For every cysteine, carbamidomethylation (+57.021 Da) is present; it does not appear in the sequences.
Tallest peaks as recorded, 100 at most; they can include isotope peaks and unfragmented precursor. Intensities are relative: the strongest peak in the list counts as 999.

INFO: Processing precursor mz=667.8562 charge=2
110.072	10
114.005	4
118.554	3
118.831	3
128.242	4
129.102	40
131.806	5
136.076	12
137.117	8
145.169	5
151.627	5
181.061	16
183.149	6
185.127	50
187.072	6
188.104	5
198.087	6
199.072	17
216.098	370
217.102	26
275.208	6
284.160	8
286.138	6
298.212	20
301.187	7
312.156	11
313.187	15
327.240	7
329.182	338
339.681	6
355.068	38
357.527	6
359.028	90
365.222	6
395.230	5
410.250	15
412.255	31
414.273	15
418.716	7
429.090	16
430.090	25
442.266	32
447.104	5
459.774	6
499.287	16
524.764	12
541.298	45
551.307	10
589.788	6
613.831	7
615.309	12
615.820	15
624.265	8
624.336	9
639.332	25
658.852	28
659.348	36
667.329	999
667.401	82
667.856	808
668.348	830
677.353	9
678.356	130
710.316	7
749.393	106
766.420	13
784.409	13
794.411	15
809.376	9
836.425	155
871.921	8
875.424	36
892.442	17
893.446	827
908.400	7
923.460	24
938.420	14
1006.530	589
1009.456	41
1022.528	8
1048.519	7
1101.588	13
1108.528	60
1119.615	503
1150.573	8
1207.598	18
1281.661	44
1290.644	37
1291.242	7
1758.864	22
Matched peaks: 110.072 = immonium H | 185.127 = y(1) | 188.104 = a(2) | 198.087 = b(2)-H2O | 199.072 = b(2)-NH3 | 216.098 = b(2) | 217.102 = b(2) isotope | 301.187 = a(3) | 312.156 = b(3)-NH3 | 313.187 = y(2) | 329.182 = b(3) | 395.230 = y(3)-NH3 | 412.255 = y(3) | 414.273 = a(4) | 418.716 = y(7)^2+ | 442.266 = b(4) | 499.287 = b(5) | 541.298 = y(4) | 551.307 = y(10)-H2O^2+ | 624.336 = y(11)^2+ | 658.852 = precursor-H2O^2+ | 659.348 = precursor-NH3^2+ | 667.856 = precursor^2+ | 678.356 = y(5) | 749.393 = y(6) | 766.420 = a(8) | 794.411 = b(8) | 836.425 = y(7) | 893.446 = y(8) | 923.460 = b(9) | 1006.530 = y(9) | 1022.528 = b(10) | 1119.615 = y(10)
Call: SQLLGSAHEVQR[Label:13C(6)15N(4)]
Certainty: confident, 99%
Also possible: none
Modifications: a heavy SILAC label on R12 | Calculated mass: 1333.6978 Da | Intensity explained: 61% | Bond coverage: 11 of 11 | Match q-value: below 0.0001 | Protein match: Spectrin alpha chain, non-erythrocytic 1 (SPTAN1, Q13813) | Location: 1226-1237 | Taxon: Homo sapiens | Measured neutral mass: 1333.698 Da | Residues the ladder does not order: none

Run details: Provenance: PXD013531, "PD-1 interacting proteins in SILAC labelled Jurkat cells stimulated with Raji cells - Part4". Sampled organism(s): Homo sapiens. The study identifies proteins that interact with PD-1 in Jurkat T cells expressing Twin-Strep-tagged PD-1 after contact with SILAC heavy-labelled Raji B cells, expressing or lacking PD-L1, that present the superantigen SEE. Cells were analysed before stimulation and after 2 min of stimulation, in three independent replicates. Sample conditions: strain: Jurkat T cells with heavy-labelled Raji B cells; material: PD-1-OST affinity-purified complexes from cell lysate; extract: Strep-Tactin affinity purification. The protein sample was treated with trypsin for digestion. These spectra were measured on Orbitrap Fusion Lumos. Where isotope peaks gave a fragment's charge, it was converted to its singly charged m/z.